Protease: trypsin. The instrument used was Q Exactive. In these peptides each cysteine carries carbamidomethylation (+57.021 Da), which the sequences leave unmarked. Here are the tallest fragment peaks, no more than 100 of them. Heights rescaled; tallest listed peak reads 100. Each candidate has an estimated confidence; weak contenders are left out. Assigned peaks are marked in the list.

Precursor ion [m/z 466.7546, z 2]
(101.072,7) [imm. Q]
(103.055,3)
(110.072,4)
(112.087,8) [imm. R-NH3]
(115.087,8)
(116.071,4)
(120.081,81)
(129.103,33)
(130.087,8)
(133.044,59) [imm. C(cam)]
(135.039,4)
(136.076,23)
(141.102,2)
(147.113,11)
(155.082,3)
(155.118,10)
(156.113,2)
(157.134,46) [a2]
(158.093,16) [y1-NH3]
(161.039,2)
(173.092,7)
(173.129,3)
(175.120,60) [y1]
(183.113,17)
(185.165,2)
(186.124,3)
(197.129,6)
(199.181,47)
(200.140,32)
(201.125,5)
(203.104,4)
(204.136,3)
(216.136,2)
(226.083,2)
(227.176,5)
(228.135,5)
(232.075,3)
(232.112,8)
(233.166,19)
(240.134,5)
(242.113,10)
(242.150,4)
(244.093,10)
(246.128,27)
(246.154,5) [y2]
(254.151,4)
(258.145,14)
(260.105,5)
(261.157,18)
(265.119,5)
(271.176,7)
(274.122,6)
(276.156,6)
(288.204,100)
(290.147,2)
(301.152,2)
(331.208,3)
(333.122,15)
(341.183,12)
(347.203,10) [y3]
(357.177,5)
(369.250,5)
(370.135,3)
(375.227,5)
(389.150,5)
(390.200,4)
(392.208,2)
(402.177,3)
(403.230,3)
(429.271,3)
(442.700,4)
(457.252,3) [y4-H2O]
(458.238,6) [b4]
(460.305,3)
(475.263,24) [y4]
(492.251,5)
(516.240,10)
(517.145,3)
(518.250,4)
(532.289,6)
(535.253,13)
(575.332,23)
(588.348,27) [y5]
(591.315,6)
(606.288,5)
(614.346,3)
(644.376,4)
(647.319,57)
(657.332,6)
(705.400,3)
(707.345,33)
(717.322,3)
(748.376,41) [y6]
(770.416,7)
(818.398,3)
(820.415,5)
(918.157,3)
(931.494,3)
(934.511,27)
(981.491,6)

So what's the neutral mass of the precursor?
Evaluating 2 × (m/z − 1.00728) gives 931.495 Da.

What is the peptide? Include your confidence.
ALCLQTAR
Confidence in the match: very strong

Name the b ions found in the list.
b4.

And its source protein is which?
tRNA ligases class II (D, K and N) (TPHV1_80095, A0A0B7H0C6, Treponema phagedenis), residues 50 to 57 (other genes whose proteins hold it: 1).

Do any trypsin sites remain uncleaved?
It has none.

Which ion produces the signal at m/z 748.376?
What appears at m/z 748.376 is y6, namely the last 6 residues (CLQTAR), charge 1+.